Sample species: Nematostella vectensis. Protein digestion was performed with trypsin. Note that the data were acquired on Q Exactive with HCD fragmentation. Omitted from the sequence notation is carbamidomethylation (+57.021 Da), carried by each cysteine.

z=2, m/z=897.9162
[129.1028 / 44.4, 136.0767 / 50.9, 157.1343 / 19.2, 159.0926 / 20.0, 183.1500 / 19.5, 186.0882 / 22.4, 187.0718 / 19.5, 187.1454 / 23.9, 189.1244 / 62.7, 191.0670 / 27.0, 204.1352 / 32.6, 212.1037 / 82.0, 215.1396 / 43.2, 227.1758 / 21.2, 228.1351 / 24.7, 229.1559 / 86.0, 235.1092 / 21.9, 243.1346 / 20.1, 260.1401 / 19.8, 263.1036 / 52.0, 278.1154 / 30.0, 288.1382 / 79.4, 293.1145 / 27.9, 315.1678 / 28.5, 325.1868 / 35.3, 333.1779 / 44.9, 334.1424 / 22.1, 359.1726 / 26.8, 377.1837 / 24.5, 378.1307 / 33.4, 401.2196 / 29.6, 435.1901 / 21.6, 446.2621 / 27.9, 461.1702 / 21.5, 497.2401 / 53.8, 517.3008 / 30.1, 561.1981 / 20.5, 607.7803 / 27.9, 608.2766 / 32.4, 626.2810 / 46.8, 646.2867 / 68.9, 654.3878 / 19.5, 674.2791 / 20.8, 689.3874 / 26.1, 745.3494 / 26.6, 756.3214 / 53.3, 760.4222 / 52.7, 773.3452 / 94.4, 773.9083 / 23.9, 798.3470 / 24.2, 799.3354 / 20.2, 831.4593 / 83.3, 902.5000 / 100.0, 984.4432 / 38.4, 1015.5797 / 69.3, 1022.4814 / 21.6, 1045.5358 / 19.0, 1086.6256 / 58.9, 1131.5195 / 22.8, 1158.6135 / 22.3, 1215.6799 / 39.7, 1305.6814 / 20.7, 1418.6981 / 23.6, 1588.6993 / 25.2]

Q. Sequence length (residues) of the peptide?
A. It contains 17 residues.

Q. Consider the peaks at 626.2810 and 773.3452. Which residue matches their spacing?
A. That is a gap of 147.0642, so it matches phenylalanine (F) (residue mass 147.0684).

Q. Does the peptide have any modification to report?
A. No, there is none to report.

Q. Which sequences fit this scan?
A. PNLGDEFPNFTADSTIG (prob. 99%)

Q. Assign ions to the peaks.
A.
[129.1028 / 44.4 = none, 136.0767 / 50.9 = none, 157.1343 / 19.2 = none, 159.0926 / 20.0 = none, 183.1500 / 19.5 = none, 186.0882 / 22.4 = none, 187.0718 / 19.5 = none, 187.1454 / 23.9 = none, 189.1244 / 62.7 = y2, 191.0670 / 27.0 = none, 204.1352 / 32.6 = none, 212.1037 / 82.0 = b2, 215.1396 / 43.2 = none, 227.1758 / 21.2 = none, 228.1351 / 24.7 = none, 229.1559 / 86.0 = none, 235.1092 / 21.9 = none, 243.1346 / 20.1 = none, 260.1401 / 19.8 = none, 263.1036 / 52.0 = none, 278.1154 / 30.0 = none, 288.1382 / 79.4 = none, 293.1145 / 27.9 = none, 315.1678 / 28.5 = none, 325.1868 / 35.3 = b3, 333.1779 / 44.9 = none, 334.1424 / 22.1 = none, 359.1726 / 26.8 = internal-FPN, 377.1837 / 24.5 = none, 378.1307 / 33.4 = none, 401.2196 / 29.6 = none, 435.1901 / 21.6 = internal-FTAD, 446.2621 / 27.9 = none, 461.1702 / 21.5 = none, 497.2401 / 53.8 = b5, 517.3008 / 30.1 = none, 561.1981 / 20.5 = none, 607.7803 / 27.9 = none, 608.2766 / 32.4 = b6-H2O, 626.2810 / 46.8 = b6, 646.2867 / 68.9 = internal-PNFTAD, 654.3878 / 19.5 = none, 674.2791 / 20.8 = none, 689.3874 / 26.1 = none, 745.3494 / 26.6 = a7, 756.3214 / 53.3 = b7-NH3, 760.4222 / 52.7 = none, 773.3452 / 94.4 = b7, 773.9083 / 23.9 = none, 798.3470 / 24.2 = none, 799.3354 / 20.2 = none, 831.4593 / 83.3 = none, 902.5000 / 100.0 = none, 984.4432 / 38.4 = b9, 1015.5797 / 69.3 = none, 1022.4814 / 21.6 = y10, 1045.5358 / 19.0 = none, 1086.6256 / 58.9 = none, 1131.5195 / 22.8 = b10, 1158.6135 / 22.3 = none, 1215.6799 / 39.7 = none, 1305.6814 / 20.7 = none, 1418.6981 / 23.6 = none, 1588.6993 / 25.2 = b15-H2O]

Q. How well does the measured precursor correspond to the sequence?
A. The calculated m/z is 897.9127, so the error is +3.9 ppm.

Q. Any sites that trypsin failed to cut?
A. Zero missed sites.